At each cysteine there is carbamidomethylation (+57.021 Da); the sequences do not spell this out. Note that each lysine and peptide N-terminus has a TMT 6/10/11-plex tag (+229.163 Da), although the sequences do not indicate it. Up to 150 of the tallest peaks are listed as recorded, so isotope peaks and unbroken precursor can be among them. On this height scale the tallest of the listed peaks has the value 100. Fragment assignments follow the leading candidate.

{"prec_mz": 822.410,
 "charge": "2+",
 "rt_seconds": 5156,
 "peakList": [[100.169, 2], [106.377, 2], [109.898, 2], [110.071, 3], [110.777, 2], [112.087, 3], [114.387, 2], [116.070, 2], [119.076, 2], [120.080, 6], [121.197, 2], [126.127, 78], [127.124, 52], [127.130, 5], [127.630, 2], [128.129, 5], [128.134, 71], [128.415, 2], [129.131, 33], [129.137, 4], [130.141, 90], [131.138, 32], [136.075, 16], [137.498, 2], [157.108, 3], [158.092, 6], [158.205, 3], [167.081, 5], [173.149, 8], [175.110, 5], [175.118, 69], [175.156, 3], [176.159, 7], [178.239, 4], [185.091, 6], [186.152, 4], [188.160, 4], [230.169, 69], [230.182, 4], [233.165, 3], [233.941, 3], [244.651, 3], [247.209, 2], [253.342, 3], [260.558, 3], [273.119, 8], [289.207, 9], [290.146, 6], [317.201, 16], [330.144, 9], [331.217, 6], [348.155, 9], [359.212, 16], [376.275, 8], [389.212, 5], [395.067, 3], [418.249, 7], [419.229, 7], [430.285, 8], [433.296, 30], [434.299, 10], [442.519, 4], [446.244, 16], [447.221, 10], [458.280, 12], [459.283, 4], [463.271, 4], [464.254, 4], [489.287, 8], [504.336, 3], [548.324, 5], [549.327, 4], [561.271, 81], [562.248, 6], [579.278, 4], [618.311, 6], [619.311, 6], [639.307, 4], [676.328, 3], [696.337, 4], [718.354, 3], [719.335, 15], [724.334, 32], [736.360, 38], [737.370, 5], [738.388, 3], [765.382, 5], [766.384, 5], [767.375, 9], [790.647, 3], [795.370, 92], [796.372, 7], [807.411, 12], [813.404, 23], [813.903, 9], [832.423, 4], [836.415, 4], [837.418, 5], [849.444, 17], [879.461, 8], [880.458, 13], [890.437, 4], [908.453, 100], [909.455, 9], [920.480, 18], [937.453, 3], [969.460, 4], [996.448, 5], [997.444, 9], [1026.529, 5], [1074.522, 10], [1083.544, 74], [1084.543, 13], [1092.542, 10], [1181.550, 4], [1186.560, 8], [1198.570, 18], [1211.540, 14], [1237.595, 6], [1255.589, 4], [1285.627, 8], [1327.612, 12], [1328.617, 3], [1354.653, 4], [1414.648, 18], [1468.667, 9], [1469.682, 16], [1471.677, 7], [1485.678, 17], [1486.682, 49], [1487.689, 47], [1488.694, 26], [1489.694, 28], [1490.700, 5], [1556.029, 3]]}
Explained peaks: 175.118 y1, 290.146 y2, 389.212 y3, 639.307 y5, 736.360 y6, 849.444 y7, 920.480 y8, 1083.544 y9, 1198.570 y10, 1327.612 y11, 317.201 b1, 446.244 b2, 561.271 b3, 724.334 b4, 795.370 b5, 908.453 b6, 1092.542 b8, 157.108 y1-H2O, 158.092 y1-NH3, 273.119 y2-NH3, 718.354 y6-H2O, 719.335 y6-NH3, 832.423 y7-NH3, 1181.550 y10-NH3, 890.437 b6-H2O, 1074.522 b8-H2O, 1237.595 b9-H2O, 289.207 a1, 418.249 a2, 696.337 a4, 767.375 a5, 880.458 a6, 813.404 precursor-H2O^2, 167.081 int PS-H2O, 185.091 int PS, 330.144 int PSY-H2O, 348.155 int PSY, 447.221 int PSYV, 562.248 int PSYVD, 112.087 immonium R-NH3, 136.075 immonium Y, 230.169 cleaved tag, 126.127 reporter, 127.124 reporter, 127.130 reporter, 128.129 reporter, 128.134 reporter, 129.131 reporter, 129.137 reporter, 130.141 reporter, 131.138 reporter, 737.370 y6 iso1, 796.372 b5 iso1, 813.903 precursor-H2O^2 iso1, 909.455 b6 iso1, 1084.543 y9 iso1, 1328.617 y11 iso1
Best match: SEDYALPSYVDR
How sure: 99%
Alternatives: none found
Share of listed intensity explained: 69%; Bonds covered: 11 of 11; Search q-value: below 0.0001; From protein: Cytochrome c oxidase subunit 4 (COX4I1, A0ABI7WGZ5); Location: 39-50; Organism: Felis catus; Observed mass: 1642.805 Da

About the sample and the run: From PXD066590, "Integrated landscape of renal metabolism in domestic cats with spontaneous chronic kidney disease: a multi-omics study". Sample from Felis catus. Experimental condition: material: kidney cortex. Protease: trypsin. Instrument | Orbitrap Fusion Lumos.